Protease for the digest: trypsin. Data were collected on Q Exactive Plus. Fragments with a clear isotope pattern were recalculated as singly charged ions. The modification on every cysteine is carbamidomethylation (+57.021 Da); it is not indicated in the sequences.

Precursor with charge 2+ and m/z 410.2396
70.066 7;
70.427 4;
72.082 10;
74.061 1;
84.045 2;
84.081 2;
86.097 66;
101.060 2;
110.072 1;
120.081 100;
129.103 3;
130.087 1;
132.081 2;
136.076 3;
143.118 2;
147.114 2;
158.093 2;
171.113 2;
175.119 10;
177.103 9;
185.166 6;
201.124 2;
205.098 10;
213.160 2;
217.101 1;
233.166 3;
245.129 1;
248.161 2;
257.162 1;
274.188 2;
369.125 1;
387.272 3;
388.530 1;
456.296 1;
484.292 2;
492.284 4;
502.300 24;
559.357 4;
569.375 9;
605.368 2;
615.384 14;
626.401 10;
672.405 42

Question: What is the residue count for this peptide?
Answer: Number of residues: 7.

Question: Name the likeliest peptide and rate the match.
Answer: FGLS(+27.99)LVR - very likely

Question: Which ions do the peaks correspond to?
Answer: Imm-V = 72.082 | Imm-L/I = 86.097 | Imm-F = 120.081 | int. GL-CO = 143.118 | y1-NH3 = 158.093 | int. GL = 171.113 | y1 = 175.119 | a2 = 177.103 | int. LV-CO = 185.166 | b2 = 205.098 | int. LV = 213.160 | y2-NH3 = 257.162 | y2 = 274.188 | y3 = 387.272 | y4-H2O = 484.292 | y4 = 502.300 | y5 = 615.384 | y6 = 672.405

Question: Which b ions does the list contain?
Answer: b2.

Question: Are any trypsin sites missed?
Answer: No missed cleavages.

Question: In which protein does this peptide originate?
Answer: Malate dehydrogenase (mdh, A0A7H8UCD5), residues 234 to 240.

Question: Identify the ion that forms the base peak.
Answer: mz=120.081; ion=Imm-F; description=the immonium ion of phenylalanine